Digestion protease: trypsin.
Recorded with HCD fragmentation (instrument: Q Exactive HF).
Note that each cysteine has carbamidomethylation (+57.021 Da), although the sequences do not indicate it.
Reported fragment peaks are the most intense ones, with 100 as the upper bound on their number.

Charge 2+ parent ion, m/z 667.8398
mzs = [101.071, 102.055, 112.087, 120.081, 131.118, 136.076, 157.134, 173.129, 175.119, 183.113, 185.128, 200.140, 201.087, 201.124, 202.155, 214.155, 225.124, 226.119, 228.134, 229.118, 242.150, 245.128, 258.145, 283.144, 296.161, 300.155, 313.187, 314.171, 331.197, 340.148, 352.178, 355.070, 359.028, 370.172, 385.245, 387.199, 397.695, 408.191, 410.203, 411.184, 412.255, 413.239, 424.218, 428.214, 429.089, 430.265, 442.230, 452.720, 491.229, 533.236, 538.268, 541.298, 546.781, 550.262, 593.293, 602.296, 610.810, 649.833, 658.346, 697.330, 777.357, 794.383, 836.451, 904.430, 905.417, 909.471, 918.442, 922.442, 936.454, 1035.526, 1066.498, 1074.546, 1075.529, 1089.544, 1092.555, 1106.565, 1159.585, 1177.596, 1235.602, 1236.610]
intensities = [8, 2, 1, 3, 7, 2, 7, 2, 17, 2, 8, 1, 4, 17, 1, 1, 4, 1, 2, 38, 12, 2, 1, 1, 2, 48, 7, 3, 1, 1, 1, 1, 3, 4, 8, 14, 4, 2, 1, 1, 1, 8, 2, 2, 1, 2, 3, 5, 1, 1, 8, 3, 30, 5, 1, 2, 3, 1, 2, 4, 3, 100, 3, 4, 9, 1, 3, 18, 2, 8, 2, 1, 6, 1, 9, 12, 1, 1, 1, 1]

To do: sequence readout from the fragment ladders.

The precursor at m/z 667.8398, charge 2+, has a neutral mass of 1333.665 Da.

The y series goes from the C-terminus, and its starting value is water plus a proton (19.018):
y1 175.119: +156.101 = R
y3 387.199: +212.080 = perhaps D + P (order unknown)
y4 550.262: +163.063 = Y
y5 697.330: +147.068 = F
y6 794.383: +97.053 = P
y7 922.442: +128.059 = Q
y8 1035.526: +113.084 = L/I
y9 1106.565: +71.039 = A
y10 1235.602: +129.037 = E
Last y ion to MH+: 99.07 = V

b-ion ladder, read starting at the N-terminus, from a single proton (1.007):
b2 229.118: +228.111 = perhaps D + L/I, or E + V, or M + P (order unknown)
b3 300.155: +71.037 = A
b4 413.239: +113.084 = L/I
b5 541.298: +128.059 = Q

From these steps alone: VEALQPFY[212.080 Da]R. Any L could be I.

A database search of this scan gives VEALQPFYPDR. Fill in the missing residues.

Gap 212.080 -> PD (212.080)
The peptide's calculated mass is 1333.667 Da.

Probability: 99%
Matched peaks: 794.383: y6, 300.155: b3, 229.118: b2, 922.442: y7, 201.124: a2, 175.119: y1, 387.199: y3, 242.150: internal-LQ, 1106.565: y9, 905.417: y7-NH3, 1035.526: y8, 385.245: a4, 101.071: imm. Q, 413.239: b4, 185.128: internal-AL, 313.187: internal-ALQ, 157.134: internal-AL-CO, 452.720: y7-H2O 2+, 550.262: y4, 370.172: y3-NH3, 201.087: internal-EA, 697.330: y5, 397.695: y6 2+, 904.430: y7-H2O, 777.357: y6-NH3, 442.230: internal-EALQ, 120.081: imm. F, 314.171: internal-EAL, 541.298: b5, 245.128: internal-PF, 136.076: imm. Y, 296.161: internal-EAL-H2O, 102.055: imm. E, 408.191: internal-PFY, 533.236: y4-NH3, 1089.544: y9-NH3, 1236.610: y10 13C, 1235.602: y10, 226.119: internal-QP, 112.087: imm. R-NH3, 214.155: internal-LQ-CO